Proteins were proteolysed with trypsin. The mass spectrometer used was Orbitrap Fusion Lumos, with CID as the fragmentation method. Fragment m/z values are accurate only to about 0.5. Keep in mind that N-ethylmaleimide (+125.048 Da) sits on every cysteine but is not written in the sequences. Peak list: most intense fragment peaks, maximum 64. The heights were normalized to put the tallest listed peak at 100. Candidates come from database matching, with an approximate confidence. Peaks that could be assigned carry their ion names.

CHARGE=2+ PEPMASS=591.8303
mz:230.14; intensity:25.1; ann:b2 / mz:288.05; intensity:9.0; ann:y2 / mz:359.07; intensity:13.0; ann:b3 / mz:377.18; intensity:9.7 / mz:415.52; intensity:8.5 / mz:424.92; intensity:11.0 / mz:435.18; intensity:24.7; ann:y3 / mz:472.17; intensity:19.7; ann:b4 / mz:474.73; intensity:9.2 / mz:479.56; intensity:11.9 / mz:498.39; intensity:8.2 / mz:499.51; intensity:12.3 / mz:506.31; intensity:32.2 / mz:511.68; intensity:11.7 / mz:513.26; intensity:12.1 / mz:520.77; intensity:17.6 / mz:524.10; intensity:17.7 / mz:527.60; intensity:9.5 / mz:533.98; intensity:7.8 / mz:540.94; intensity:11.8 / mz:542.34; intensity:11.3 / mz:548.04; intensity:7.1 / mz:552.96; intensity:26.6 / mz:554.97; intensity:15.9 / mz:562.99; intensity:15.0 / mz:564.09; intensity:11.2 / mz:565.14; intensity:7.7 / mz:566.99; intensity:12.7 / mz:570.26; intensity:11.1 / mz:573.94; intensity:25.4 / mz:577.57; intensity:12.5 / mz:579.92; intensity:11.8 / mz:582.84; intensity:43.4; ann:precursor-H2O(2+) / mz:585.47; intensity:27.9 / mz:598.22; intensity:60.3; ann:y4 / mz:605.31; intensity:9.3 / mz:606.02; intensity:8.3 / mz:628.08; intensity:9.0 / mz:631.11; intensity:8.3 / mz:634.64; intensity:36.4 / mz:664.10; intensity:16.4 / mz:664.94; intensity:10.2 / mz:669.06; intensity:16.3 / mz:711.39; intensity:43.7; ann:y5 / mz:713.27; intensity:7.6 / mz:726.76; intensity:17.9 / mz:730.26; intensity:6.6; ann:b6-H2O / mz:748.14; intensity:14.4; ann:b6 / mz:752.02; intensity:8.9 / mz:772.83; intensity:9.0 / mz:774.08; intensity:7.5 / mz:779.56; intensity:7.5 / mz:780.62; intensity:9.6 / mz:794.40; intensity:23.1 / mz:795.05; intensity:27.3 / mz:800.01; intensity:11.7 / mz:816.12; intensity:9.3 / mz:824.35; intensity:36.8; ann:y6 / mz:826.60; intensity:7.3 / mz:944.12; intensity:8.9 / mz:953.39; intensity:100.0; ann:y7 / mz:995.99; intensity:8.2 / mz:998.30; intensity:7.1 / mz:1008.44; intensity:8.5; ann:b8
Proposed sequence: TQELLYFIR, probability 99%
Molecular formula: C56H87N13O15
Theoretical neutral mass: 1181.6445 Da
Mass error: +1.3 ppm
Bond coverage: 7 of 8
Stretches of unproven order: T1-Q2